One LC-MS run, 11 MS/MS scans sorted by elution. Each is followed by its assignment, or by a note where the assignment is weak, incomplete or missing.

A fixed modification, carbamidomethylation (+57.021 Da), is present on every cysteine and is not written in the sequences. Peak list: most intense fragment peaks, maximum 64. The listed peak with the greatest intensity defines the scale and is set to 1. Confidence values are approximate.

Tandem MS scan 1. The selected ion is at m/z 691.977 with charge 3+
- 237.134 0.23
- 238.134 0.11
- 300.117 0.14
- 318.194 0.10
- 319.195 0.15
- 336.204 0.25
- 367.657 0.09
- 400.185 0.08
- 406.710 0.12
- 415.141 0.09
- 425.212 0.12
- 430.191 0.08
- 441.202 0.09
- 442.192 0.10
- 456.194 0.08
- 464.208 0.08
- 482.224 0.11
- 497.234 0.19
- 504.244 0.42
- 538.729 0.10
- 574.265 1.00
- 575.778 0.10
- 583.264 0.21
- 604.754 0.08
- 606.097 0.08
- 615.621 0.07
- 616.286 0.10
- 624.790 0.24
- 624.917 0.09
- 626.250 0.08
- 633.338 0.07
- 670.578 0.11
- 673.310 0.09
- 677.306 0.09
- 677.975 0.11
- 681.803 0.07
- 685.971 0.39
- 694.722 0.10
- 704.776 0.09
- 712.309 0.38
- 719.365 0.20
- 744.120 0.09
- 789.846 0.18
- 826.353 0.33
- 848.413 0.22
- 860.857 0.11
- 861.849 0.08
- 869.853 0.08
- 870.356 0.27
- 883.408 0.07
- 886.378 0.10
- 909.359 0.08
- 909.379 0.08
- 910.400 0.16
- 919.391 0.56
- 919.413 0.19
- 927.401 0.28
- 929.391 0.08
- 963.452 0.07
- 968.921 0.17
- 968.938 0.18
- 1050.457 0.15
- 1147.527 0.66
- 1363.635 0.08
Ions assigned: 504.24 (y4+), 719.37 (y6+ +SK), 848.41 (y7+ +E), 963.45 (y8+ +D), 482.22 (y8++), 1050.46 (y9+ +S), 1147.53 (y10+ +P), 574.27 (y10++), 624.79 (y11++ +T), 681.80 (y12++ +N), 789.85 (y14++ +SE), 869.85 (y15++ +C), 919.39 (y16++ +V), 968.94 (y17++ +V), 237.13 (b2+ +HV), 336.20 (b3+ +V), 583.26 (b5+ +CS), 712.31 (b6+ +E), 826.35 (b7+ +N), 927.40 (b8+ +T), 464.21 (b8++), 616.29 (y11-NH3++), 673.31 (y12-NH3++), 860.86 (y15-H2O++), 910.40 (y16-H2O++), 318.19 (b3-H2O+), 909.38 (b8-H2O+), 604.75 (b11-H2O++), 685.97 (prec-H2O+++), 300.12 (internal PSD), 400.19 (internal NTPS), 442.19 (internal ENTP)
Potential peptides: {"HVVCSENTPSDESKAEER": "99%"}

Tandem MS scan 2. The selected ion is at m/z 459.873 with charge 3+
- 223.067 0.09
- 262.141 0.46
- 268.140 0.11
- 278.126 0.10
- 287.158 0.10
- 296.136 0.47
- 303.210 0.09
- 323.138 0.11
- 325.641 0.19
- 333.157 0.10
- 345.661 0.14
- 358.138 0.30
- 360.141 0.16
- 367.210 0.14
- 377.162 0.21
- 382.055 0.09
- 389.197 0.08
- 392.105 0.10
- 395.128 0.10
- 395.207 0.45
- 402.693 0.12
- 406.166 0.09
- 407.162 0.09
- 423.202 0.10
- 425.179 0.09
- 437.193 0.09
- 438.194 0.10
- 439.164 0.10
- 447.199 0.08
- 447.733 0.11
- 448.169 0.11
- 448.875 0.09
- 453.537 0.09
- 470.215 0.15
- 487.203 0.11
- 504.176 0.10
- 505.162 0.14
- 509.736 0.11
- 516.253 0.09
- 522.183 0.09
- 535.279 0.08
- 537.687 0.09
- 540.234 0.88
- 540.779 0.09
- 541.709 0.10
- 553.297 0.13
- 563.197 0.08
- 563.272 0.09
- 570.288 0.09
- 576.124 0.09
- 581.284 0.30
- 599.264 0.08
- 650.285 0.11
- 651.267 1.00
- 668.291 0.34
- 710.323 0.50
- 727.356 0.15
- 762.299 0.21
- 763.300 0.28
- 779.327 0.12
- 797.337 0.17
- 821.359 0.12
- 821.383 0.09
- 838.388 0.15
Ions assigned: 262.14 (y2+ +DK), 377.16 (y3+ +D), 540.23 (y4+ +Y), 668.29 (y5+ +Q), 797.34 (y6+ +E), 296.14 (b3+ +TGH), 395.21 (b4+ +V), 581.28 (b5+ +W), 710.32 (b6+ +E), 838.39 (b7+ +Q), 360.14 (y3-NH3+), 650.29 (y5-H2O+), 651.27 (y5-NH3+), 325.64 (y5-H2O++), 779.33 (y6-H2O+), 278.13 (b3-H2O+), 563.27 (b5-H2O+), 821.36 (b7-NH3+), 268.14 (a3+), 367.21 (a4+), 522.18 (internal QYDD)
Potential peptides: {"TGHVWEQYDDK": "99%"}

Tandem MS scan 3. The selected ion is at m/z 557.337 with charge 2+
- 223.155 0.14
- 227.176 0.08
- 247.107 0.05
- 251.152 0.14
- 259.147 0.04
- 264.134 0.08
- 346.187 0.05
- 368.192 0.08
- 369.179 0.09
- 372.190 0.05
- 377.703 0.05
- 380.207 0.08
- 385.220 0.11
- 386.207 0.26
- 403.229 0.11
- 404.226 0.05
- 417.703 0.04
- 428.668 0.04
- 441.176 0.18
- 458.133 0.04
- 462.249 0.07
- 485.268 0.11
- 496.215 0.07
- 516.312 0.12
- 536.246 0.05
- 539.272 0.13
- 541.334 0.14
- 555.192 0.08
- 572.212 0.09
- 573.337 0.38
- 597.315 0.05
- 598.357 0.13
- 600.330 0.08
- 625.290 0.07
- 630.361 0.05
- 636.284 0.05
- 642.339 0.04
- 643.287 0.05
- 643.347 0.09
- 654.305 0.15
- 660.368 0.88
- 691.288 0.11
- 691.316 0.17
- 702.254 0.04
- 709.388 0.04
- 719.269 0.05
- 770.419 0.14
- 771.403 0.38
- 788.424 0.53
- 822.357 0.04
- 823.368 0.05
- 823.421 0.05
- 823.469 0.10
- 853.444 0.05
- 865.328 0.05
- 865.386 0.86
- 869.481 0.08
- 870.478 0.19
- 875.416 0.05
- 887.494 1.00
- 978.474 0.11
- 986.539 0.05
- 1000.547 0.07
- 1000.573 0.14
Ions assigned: 403.23 (y3+ +QQK), 516.31 (y4+ +L), 573.34 (y5+ +G), 660.37 (y6+ +S), 788.42 (y7+ +Q), 887.49 (y8+ +V), 1000.57 (y9+ +I), 227.18 (b2+ +II), 541.33 (b5+ +VQS), 598.36 (b6+ +G), 385.22 (y3-H2O+), 386.21 (y3-NH3+), 643.35 (y6-NH3+), 770.42 (y7-H2O+), 771.40 (y7-NH3+), 869.48 (y8-H2O+), 870.48 (y8-NH3+), 372.19 (internal VQSG)
Potential peptides: {"IIVQSGLQQK": "99%"}
Probably co-isolated: HLPNDNMFK (2+, m/z 558.27): 251.15 (b2+), 462.25 (b4+), 691.32 (b6+), 822.36 (b7+), 865.39 (y7+), 978.47 (y8+)

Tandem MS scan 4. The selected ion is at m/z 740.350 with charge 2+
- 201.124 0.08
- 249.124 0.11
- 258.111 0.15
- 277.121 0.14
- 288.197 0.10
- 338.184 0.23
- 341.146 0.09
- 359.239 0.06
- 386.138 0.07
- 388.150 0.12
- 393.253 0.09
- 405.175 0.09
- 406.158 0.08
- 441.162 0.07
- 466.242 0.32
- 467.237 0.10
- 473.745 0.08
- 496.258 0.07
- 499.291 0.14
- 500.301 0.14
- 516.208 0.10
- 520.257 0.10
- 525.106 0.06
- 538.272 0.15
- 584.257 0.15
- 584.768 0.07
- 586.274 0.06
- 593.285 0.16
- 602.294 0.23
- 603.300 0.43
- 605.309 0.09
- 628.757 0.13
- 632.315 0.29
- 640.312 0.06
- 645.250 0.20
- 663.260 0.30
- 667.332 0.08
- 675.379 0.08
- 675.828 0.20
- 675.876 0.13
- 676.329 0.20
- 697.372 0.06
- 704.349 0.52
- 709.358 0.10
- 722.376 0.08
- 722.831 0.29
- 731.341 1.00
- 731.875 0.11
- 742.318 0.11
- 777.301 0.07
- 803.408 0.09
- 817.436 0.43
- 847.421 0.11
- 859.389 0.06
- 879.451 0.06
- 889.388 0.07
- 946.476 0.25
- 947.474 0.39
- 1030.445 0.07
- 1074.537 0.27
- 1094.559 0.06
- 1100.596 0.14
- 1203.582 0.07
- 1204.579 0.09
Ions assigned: 338.18 (y2+ +YR), 466.24 (y3+ +Q), 603.30 (y4+ +H), 704.35 (y5+ +T), 817.44 (y6+ +L), 946.48 (y7+ +E), 473.75 (y7++), 1074.54 (y8+ +Q), 1203.58 (y9+ +E), 602.29 (y9++), 675.83 (y10++ +F), 277.12 (b2+ +EF), 406.16 (b3+ +E), 663.26 (b5+ +QE), 586.27 (y4-NH3+), 593.29 (y9-H2O++), 388.15 (b3-H2O+), 516.21 (b4-H2O+), 645.25 (b5-H2O+), 859.39 (b7-H2O+), 249.12 (a2+), 731.34 (prec-H2O++), 258.11 (internal EQ), 676.33 (y10++ 13C), 1204.58 (y9+ 13C)
Potential peptides: {"EFEQELTHQYR": "99%"}

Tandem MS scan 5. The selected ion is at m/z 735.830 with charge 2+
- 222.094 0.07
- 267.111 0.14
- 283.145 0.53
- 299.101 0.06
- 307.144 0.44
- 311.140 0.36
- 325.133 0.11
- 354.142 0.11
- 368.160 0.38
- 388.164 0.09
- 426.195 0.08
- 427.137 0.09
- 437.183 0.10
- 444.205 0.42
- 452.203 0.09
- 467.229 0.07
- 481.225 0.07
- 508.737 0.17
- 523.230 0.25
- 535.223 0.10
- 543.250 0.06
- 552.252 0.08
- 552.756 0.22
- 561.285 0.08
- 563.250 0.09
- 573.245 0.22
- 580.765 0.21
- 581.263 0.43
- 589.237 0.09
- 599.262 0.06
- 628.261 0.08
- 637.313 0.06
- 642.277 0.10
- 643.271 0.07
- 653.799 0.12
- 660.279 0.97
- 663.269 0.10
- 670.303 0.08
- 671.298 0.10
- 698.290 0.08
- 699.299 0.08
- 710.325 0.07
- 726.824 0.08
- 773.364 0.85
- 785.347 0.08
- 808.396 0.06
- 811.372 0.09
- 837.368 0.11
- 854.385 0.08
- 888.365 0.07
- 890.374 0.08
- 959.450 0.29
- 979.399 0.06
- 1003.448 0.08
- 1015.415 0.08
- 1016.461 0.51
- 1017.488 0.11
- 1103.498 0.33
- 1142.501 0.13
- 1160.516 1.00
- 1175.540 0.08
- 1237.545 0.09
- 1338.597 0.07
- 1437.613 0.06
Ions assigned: 307.14 (y2+ +CK), 444.21 (y3+ +H), 573.25 (y4+ +E), 660.28 (y5+ +S), 773.36 (y6+ +L), 959.45 (y7+ +W), 1016.46 (y8+ +G), 508.74 (y8++), 1103.50 (y9+ +S), 552.25 (y9++), 1160.52 (y10+ +G), 580.77 (y10++), 311.14 (b2+ +FY), 368.16 (b3+ +G), 698.29 (b6+ +SGW), 811.37 (b7+ +L), 426.20 (y3-H2O+), 642.28 (y5-H2O+), 543.25 (y9-H2O++), 1142.50 (y10-H2O+), 437.18 (b4-H2O+), 283.15 (a2+), 670.30 (a6+), 726.82 (prec-H2O++), 267.11 (internal EH), 354.14 (internal SEH), 388.16 (internal GSGW), 467.23 (internal LSEH)
Potential peptides: {"FYGSGWLSEHCK": "99%"}

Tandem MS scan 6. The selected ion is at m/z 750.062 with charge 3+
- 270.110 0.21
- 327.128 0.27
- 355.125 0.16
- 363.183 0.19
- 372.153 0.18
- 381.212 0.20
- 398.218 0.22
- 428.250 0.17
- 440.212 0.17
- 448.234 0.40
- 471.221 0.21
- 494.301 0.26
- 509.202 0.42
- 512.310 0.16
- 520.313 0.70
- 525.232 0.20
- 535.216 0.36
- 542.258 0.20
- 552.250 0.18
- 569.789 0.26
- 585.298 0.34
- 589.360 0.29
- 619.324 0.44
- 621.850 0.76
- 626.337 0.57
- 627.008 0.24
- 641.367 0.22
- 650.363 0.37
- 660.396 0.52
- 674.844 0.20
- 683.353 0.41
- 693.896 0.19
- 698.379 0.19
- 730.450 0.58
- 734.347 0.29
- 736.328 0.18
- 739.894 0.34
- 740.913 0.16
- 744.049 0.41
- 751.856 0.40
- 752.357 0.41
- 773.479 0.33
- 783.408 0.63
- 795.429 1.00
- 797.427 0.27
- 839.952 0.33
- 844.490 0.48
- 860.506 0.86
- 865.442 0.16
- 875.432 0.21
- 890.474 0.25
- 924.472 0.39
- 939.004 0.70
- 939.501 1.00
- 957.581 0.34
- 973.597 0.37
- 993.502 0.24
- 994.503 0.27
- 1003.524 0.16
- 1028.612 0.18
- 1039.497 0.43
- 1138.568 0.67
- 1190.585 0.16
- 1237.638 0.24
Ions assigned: 448.23 (y3+ +CLR), 585.30 (y4+ +H), 698.38 (y5+ +L), 795.43 (y6+ +P), 398.22 (y6++), 924.47 (y7+ +E), 1039.50 (y8+ +D), 1138.57 (y9+ +V), 569.79 (y9++), 1237.64 (y10+ +V), 619.32 (y10++), 683.35 (y11++ +Q), 739.89 (y12++ +I), 783.41 (y13++ +S), 839.95 (y14++ +L), 890.47 (y15++ +T), 939.00 (y16++ +P), 626.34 (y16+++), 1003.52 (y17++ +E), 372.15 (b3+ +QNE), 674.84 (y11-NH3++), 355.13 (b3-NH3+), 752.36 (b7-H2O+), 865.44 (b8-H2O+), 993.50 (b9-H2O+), 744.05 (prec-H2O+++), 428.25 (internal SIQV), 512.31 (internal PTLSI), 939.50 (y16++ 13C), 994.50 (b9-H2O+ 13C)
Potential peptides: {"QNEPTLSIQVVDEPLHCLR": "60%", "QNEPTLSLQVVDEPLHCLR": "30%"}

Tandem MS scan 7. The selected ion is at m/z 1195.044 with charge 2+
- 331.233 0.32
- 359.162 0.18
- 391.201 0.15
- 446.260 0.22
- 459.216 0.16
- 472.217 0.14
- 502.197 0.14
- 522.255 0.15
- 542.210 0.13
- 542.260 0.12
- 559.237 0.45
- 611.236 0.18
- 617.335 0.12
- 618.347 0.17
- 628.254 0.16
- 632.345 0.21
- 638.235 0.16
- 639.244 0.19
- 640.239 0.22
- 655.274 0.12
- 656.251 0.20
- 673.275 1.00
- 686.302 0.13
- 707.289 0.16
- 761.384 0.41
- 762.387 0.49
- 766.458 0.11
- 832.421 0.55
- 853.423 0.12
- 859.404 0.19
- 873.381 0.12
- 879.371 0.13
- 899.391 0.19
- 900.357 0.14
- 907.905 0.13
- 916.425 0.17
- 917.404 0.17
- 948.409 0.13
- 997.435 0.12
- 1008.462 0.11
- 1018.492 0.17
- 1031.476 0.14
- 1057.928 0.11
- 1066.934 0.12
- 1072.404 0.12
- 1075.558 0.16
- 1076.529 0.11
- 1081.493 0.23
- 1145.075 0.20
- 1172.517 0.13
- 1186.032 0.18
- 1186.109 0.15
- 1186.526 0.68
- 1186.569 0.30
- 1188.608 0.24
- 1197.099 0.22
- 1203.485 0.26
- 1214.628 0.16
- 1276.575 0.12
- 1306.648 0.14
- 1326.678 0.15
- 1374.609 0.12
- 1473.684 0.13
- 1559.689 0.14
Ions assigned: 331.23 (y3+ +AIK), 446.26 (y4+ +D), 632.35 (y5+ +W), 761.38 (y6+ +E), 832.42 (y7+ +A), 1018.49 (y8+ +W), 1186.57 (y10+ +PA), 559.24 (b5+), 673.28 (b6+ +N), 917.40 (b8+ +PF), 1203.49 (b11+ +GDN), 542.21 (b5-NH3+), 655.27 (b6-H2O+), 656.25 (b6-NH3+), 899.39 (b8-H2O+), 900.36 (b8-NH3+), 1072.40 (b10-NH3+), 1186.03 (prec-H2O++), 1186.53 (prec-NH3++)
Potential peptides: {"LDTNDNPFGDNPAWAEWDAIK": "99%"}

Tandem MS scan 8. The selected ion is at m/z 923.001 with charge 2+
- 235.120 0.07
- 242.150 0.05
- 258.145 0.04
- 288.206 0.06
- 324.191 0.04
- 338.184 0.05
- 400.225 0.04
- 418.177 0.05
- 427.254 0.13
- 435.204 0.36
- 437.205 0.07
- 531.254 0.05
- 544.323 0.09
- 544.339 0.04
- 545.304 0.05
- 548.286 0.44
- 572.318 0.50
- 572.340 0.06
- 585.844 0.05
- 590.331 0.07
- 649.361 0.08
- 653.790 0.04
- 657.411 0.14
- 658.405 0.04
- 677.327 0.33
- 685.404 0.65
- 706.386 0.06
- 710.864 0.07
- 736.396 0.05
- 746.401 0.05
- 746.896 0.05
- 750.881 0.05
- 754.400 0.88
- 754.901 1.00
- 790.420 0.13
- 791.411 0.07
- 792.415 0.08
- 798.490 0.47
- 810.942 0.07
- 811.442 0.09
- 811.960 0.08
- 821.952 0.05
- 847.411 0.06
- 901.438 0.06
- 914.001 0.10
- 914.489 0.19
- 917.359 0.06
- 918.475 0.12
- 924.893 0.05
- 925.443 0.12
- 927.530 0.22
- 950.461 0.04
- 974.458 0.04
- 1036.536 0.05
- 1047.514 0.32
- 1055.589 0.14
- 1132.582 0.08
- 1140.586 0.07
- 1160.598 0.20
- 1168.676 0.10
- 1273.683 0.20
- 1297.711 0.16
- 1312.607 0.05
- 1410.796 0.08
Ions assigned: 435.20 (y3+ +CQK), 548.29 (y4+ +L), 677.33 (y5+ +E), 790.42 (y6+ +L), 918.48 (y7+ +Q), 1047.51 (y8+ +E), 1160.60 (y9+ +L), 1273.68 (y10+ +L), 754.40 (y12++ +PH), 810.94 (y13++ +L), 572.32 (b5+), 685.40 (b6+ +L), 798.49 (b7+ +L), 927.53 (b8+ +E), 1055.59 (b9+ +Q), 1168.68 (b10+ +L), 1297.71 (b11+ +E), 649.36 (b11++), 1410.80 (b12+ +L), 258.15 (y2-NH3+), 418.18 (y3-NH3+), 531.25 (y4-NH3+), 901.44 (y7-NH3+), 544.32 (a5+), 657.41 (a6+), 914.00 (prec-H2O++), 914.49 (prec-NH3++), 235.12 (internal PH), 242.15 (internal QL), 590.33 (internal PHLLE), 754.90 (y12++ 13C), 811.44 (y13++ 13C)
Potential peptides: {"[Gln->pyro-Glu]-QLLPHLLEQLELCQK": "99%"}

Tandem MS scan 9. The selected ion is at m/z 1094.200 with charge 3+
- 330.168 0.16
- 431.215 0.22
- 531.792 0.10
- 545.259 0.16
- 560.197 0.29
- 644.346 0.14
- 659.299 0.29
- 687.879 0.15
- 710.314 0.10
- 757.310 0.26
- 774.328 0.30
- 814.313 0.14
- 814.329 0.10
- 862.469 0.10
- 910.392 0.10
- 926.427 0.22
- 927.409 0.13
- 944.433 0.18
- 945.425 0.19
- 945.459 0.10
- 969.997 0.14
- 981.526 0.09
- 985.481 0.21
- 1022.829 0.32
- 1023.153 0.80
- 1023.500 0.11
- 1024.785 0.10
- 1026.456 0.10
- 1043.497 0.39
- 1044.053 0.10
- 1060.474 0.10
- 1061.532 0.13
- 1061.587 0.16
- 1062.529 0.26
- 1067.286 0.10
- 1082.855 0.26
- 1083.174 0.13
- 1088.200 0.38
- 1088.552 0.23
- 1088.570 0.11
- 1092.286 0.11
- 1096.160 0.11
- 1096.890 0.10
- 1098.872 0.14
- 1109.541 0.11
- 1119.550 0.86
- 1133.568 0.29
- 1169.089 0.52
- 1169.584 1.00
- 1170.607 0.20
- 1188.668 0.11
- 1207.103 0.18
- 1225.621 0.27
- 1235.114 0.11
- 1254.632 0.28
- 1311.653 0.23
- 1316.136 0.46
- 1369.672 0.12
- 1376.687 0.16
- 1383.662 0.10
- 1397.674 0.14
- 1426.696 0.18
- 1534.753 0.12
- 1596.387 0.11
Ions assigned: 1061.59 (y10+), 687.88 (y13++ +AIE), 1062.53 (y19++), 1119.55 (y20++ +N), 1169.09 (y21++ +V), 1225.62 (y22++ +L), 1311.65 (y24++ +DG), 1022.83 (y28+++), 330.17 (b3+ +TLD), 431.22 (b4+ +T), 545.26 (b5+ +N), 659.30 (b6+ +N), 774.33 (b7+ +D), 944.43 (b9+ +GL), 1043.50 (b10+ +V), 757.31 (b7-NH3+), 814.33 (b8-NH3+), 926.43 (b9-H2O+), 927.41 (b9-NH3+), 1088.20 (prec-H2O+++), 1169.58 (y21++ 13C)
Potential peptides: {"TLDTNNDGLVNWTDFEAAIESIVSKEEAAK": "90%"}

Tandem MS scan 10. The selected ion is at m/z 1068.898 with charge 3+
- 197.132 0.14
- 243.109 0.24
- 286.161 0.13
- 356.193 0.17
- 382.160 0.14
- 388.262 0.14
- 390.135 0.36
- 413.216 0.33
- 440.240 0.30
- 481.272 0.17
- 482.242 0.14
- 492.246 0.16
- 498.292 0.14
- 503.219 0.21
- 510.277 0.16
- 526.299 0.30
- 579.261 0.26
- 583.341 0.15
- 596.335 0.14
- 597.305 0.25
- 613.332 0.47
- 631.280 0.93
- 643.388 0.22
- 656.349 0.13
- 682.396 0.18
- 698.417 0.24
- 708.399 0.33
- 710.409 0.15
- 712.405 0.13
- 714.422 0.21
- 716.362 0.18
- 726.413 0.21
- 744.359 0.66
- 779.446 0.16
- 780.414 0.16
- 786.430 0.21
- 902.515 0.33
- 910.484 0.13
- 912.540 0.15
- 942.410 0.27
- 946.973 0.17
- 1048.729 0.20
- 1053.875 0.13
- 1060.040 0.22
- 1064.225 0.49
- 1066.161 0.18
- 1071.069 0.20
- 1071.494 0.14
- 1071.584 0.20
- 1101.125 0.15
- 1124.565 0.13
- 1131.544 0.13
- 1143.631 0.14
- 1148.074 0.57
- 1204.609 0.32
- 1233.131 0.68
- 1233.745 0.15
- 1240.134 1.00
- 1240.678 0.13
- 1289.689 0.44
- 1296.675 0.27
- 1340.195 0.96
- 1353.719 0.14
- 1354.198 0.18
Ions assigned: 643.39 (y6+), 714.42 (y7+ +A), 1143.63 (y11+), 1148.07 (y21++), 1204.61 (y22++ +L), 1240.13 (y23++ +A), 1296.68 (y24++ +I), 1340.20 (y25++ +S), 413.22 (b4+), 526.30 (b5+ +L), 613.33 (b6+ +S), 726.41 (b7+ +I), 712.41 (y14-NH3++), 708.40 (b7-H2O+), 779.45 (b8-H2O+), 698.42 (a7+), 356.19 (internal INQ)
Potential peptides: {"GINQLSIALNEETEDHILAATAWALGQIGR": "90%"}

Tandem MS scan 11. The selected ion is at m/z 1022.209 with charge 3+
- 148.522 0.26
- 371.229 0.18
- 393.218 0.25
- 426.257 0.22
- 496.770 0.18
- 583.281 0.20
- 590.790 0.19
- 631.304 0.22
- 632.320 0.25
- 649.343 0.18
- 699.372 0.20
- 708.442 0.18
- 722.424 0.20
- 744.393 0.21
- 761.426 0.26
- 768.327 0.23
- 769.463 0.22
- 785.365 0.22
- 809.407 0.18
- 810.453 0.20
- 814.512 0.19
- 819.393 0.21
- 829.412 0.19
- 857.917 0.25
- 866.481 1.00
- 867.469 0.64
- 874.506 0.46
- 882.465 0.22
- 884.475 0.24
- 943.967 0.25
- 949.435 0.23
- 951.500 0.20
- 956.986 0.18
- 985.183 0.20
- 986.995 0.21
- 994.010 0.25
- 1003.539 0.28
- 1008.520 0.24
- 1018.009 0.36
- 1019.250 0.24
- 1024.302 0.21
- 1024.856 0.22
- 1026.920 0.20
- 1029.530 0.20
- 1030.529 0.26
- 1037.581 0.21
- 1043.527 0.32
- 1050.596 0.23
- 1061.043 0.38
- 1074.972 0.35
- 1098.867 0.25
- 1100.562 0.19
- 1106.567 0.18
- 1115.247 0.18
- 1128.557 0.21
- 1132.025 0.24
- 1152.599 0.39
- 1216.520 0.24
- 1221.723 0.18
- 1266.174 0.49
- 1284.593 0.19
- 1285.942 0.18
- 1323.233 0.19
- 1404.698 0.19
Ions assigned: 722.42 (y6+), 866.48 (y8+ +GS), 1050.60 (y10+ +AI), 1152.60 (y22++), 1266.17 (y24++ +NL), 761.43 (b7+), 874.51 (b8+ +I), 1043.53 (b20++), 994.01 (y19-H2O++), 631.30 (b6-NH3+), 744.39 (b7-NH3+), 1100.56 (b11-NH3+)
Potential peptides: {"ISGYLNLIADGLHNFTDGLAIGSTYLLGR": "90%"}

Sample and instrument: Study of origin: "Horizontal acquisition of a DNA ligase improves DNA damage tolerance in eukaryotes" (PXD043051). Origin (species): Adineta vaga. Proteolysis was carried out with trypsin. Measured on timsTOF Pro.